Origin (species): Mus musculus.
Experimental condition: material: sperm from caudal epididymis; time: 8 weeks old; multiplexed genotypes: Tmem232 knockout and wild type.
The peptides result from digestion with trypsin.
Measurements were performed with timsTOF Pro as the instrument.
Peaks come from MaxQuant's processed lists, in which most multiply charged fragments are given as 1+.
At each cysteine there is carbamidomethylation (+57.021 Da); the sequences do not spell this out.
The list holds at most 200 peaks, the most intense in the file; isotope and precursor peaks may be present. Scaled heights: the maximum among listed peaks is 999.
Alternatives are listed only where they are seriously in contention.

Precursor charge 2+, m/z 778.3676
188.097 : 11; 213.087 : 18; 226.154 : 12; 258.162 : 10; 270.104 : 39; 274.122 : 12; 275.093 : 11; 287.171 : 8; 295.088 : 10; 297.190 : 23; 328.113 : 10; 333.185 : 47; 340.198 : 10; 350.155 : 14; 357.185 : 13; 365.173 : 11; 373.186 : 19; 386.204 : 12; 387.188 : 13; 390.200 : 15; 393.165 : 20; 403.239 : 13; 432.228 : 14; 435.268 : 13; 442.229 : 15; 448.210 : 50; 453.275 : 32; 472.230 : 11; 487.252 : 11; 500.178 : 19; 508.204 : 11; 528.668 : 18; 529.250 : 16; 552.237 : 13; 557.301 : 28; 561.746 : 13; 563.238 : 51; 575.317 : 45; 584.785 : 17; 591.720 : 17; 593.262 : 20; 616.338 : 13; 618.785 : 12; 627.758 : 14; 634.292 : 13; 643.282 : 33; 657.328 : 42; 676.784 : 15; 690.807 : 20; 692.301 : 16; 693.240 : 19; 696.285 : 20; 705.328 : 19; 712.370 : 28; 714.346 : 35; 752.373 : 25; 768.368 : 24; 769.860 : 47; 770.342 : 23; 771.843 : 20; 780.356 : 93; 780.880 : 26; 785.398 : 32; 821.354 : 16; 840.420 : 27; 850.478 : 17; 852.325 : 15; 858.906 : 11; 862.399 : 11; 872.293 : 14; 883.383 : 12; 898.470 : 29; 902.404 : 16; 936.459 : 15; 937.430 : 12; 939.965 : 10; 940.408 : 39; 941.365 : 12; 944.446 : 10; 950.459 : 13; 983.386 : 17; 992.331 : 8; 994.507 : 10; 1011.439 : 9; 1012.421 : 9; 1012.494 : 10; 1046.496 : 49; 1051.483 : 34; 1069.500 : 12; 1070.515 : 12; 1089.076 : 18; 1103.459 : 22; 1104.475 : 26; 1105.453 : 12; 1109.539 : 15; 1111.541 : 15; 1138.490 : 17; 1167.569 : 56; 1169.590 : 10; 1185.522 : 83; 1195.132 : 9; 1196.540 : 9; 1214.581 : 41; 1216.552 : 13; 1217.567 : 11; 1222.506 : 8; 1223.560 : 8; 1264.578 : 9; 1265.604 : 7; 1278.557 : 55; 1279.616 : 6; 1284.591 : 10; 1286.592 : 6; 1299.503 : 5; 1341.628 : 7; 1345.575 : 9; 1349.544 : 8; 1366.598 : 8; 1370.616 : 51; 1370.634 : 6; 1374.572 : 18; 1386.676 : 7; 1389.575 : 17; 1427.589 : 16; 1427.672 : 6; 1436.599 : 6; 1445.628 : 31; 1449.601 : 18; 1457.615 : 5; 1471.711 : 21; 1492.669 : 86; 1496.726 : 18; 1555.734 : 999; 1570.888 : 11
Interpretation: KGPGLYYVDDN(deam)GTR 65% / another sequence or form 35%
Observed mass: 1554.721 Da
Peak annotations: 333.185 (y3); 340.198 (b4); 390.200 (b7 2+); 435.268 (b5-H2O); 448.210 (y4); 453.275 (b5); 552.237 (y9 2+); 563.238 (y5); 616.338 (b6); 705.328 (y13-H2O 2+); 769.860 (p-NH3 2+); 940.408 (y8); 1103.459 (y9); 1216.552 (y10); 1223.560 (b11); 1370.616 (y12); 1555.734 (p)